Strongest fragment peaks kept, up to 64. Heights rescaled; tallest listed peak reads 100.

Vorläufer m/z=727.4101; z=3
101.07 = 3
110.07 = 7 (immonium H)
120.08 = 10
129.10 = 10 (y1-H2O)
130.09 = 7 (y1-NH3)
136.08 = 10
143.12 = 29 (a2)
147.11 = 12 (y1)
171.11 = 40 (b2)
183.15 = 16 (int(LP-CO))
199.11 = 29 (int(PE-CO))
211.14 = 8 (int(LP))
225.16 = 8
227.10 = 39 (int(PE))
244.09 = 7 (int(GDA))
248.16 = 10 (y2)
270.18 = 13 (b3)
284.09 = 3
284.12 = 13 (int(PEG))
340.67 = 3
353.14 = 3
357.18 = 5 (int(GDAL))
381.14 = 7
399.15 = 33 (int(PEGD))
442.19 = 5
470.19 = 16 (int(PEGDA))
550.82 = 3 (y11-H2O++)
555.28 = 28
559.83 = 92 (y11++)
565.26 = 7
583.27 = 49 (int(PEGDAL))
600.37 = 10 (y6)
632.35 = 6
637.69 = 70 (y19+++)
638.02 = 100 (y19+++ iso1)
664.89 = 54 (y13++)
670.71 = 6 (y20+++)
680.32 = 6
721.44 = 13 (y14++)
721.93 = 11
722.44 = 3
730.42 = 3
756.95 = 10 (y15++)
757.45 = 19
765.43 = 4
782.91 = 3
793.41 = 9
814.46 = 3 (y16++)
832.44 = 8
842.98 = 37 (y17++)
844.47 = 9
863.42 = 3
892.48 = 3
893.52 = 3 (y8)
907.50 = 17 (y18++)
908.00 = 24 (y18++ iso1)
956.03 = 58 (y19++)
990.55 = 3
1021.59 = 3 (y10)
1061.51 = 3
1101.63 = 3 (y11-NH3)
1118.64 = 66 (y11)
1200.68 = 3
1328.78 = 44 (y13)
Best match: GLVPEGDALPIPGAHRPGVVTK
Estimated confidence: confident, 99%
Formula: C98H162N28O28; Calculated monoisotopic mass: 2179.2113 Da; Precursor mass error: -1.3 ppm; Source protein: Cytosolic 10-formyltetrahydrofolate dehydrogenase (ALDH1L1, O75891); Position in protein: 253-274; Species: Homo sapiens; Measured neutral mass: 2179.208 Da

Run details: Sample species: Homo sapiens. Recorded for this sample: method: Q Exactive, LC-MS/MS. Dissociation method: HCD.